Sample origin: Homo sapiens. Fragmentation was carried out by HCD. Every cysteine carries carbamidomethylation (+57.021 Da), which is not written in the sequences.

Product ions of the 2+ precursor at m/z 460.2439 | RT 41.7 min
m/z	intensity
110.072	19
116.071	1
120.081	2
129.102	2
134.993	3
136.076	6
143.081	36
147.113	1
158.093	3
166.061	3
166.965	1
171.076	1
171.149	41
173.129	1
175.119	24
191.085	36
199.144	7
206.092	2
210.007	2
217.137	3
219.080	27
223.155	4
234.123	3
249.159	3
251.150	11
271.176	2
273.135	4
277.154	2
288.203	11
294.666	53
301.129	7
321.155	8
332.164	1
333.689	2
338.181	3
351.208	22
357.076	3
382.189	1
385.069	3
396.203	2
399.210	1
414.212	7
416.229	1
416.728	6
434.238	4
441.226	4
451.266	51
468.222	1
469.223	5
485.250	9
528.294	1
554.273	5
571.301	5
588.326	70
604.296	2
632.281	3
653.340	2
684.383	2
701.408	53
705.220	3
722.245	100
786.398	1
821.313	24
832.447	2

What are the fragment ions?
110.072	imm H
136.076	imm Y
158.093	y1-NH3
175.119	y1
191.085	a2
219.080	b2
223.155	internal-LH-CO
249.159	internal-YI-CO
251.150	internal-LH
271.176	y2-NH3
273.135	internal-HY-CO
277.154	internal-YI
288.203	y2
294.666	y4++
301.129	internal-HY
332.164	b3
351.208	y5++
382.189	internal-MLH
414.212	internal-LHY
416.728	y6++
434.238	y3-NH3
441.226	a4
451.266	y3
469.223	b4
571.301	y4-NH3
588.326	y4
632.281	b5
684.383	y5-NH3
701.408	y5
832.447	y6

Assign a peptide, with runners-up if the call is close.
SMLHYIR
Probability correct: 99%

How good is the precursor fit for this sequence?
Compared with the calculated m/z (460.2446), the error amounts to -1.4 ppm.